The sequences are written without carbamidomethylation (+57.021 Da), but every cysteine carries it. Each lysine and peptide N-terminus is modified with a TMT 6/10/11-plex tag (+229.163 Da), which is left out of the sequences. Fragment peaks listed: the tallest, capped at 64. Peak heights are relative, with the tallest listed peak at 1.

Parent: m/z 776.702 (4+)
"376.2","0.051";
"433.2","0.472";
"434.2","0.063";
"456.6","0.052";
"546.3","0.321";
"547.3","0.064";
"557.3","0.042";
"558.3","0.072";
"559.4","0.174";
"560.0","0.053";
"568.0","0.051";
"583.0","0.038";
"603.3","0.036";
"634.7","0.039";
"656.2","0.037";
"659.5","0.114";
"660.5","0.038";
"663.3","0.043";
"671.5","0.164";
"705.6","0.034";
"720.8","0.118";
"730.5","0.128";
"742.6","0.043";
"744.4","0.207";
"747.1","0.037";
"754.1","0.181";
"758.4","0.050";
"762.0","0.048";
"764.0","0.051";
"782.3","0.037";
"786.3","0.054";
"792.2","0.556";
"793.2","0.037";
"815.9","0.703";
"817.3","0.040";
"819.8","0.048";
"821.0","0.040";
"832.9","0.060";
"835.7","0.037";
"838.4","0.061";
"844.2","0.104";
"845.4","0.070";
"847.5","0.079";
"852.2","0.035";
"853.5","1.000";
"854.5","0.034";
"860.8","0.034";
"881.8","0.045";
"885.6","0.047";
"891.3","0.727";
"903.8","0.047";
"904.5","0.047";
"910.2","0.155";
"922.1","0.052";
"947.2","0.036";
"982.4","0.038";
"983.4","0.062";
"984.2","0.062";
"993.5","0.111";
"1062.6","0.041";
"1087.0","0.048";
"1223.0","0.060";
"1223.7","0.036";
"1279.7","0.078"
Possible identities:
1. RPIAQWHSLKPEEEVDALLGK (confidence 99%)
Molecular formula: C133[13C]12H234N33[15N]3O38
Share of listed intensity explained: 67%
Cleavages seen: 9 of 20
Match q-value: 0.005
Protein: Synaptotagmin-2 (SYT2, Q8N9I0)
Protein's organism: Homo sapiens
Labelled peaks:
- b18+++, 853.5
- b19+++, 891.3
- b17+++, 815.9
- b16+++, 792.2
- y2, 433.2
- y3, 546.3
- b15+++, 754.1
- b10+++, 559.4
- b20+++, 910.2
- y5, 730.5
- b14+++, 720.8
- y4, 659.5
- y14++, 993.5
- b18++, 1279.7
- y3 13C, 547.3
- y2 13C, 434.2
- y1, 376.2
- y4 13C, 660.5

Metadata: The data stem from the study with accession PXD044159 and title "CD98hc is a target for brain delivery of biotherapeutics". The sample analysed here came from Homo sapiens. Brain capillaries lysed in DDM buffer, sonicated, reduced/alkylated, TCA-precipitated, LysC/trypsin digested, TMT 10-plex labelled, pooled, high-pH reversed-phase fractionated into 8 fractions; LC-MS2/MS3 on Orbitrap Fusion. Proteins were subjected to digestion with trypsin. The instrument was Orbitrap Fusion, and the fragmentation method was CID. The fragment scans are low resolution (about ±0.5 m/z).